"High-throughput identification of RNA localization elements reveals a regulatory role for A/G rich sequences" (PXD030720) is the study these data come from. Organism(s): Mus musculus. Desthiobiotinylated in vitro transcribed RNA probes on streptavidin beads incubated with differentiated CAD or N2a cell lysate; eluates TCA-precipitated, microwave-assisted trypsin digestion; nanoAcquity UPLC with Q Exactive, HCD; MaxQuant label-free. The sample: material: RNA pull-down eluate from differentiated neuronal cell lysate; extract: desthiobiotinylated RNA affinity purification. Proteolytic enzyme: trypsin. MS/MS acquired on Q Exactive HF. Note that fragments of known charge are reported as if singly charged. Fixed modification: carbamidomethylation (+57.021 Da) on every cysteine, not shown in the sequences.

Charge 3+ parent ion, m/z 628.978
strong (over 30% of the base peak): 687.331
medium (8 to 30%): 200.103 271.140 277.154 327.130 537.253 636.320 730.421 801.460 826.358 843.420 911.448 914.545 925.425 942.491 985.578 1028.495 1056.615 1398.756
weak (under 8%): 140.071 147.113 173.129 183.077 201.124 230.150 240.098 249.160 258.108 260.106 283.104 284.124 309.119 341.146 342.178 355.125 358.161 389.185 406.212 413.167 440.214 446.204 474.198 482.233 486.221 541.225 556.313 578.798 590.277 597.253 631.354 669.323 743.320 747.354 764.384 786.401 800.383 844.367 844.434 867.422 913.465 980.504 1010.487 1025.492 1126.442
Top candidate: EQDLEGATVVGVPGEEQK
Posterior probability: 99%
Competing matches: none in contention
PTMs: none; Molecular formula: C79H129N21O32; Explained intensity: 44%; Backbone bonds with an ion: 10 of 17; Source protein: Microtubule-associated protein tau (Mapt, P10637); Precursor neutral mass: 1883.912 Da; Residues the ladder does not order: E1-Q2, D3-L4, E5-A7, G14-Q17
Marked peaks:
y6 687.331
y8 843.420
b9-18 925.425
y9 942.491
b8-18 826.358
b3-18 355.125
y5 590.277
y1 147.113
int PGEE 413.167
int TV 201.124
y6-18 669.323
int TV-28 173.129
y7 786.401
b2-18 240.098
int PGEEQ 541.225
b8 844.367
int PGE 284.124
int DLE 358.161
b2 258.108
b7 743.320
b4 486.221
b5-18 597.253